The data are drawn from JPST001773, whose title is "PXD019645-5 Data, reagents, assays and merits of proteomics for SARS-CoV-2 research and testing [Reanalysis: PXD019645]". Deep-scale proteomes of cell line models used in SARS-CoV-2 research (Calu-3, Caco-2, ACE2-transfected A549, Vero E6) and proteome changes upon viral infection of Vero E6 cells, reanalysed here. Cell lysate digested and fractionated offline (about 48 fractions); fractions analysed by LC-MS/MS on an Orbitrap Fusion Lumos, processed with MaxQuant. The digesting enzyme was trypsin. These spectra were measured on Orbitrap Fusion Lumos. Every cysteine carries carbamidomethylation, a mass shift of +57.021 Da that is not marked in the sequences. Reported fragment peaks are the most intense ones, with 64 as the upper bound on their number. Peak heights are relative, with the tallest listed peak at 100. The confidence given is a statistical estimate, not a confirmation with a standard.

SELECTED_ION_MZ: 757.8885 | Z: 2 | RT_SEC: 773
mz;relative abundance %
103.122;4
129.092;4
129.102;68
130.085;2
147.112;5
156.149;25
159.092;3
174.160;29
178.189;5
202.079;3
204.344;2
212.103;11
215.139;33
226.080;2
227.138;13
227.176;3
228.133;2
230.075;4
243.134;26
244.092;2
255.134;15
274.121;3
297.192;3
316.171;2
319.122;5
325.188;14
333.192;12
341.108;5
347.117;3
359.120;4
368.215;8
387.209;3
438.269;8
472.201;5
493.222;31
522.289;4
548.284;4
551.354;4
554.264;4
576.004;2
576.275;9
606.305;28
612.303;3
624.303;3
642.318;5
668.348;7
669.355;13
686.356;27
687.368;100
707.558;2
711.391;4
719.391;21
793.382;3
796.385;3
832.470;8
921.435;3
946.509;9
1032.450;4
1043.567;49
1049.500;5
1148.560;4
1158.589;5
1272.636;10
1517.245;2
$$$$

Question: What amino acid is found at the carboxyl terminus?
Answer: K, that is, lysine.

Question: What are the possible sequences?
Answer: LENDPNIIICWK - very strong

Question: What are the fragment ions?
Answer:
y1: 147.112
y2: 333.192
y3: 493.222
y4: 606.305
y5: 719.391
y6: 832.470
y7: 946.509
y8: 1043.567
y8²⁺: 522.289
y9: 1158.589
y10: 1272.636
b2: 243.134
b4: 472.201
b7: 796.385
y1-H2O: 129.102
y1-NH3: 130.085
a2: 215.139
int(PNI): 325.188
int(END-H2O): 341.108
int(END): 359.120
int(PNII): 438.269
int(PNIII): 551.354
imm W: 159.092

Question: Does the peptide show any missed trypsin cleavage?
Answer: None present.

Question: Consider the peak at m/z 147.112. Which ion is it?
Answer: At m/z 147.112 the ion is y1, which denotes the last residue (K), charge 1+.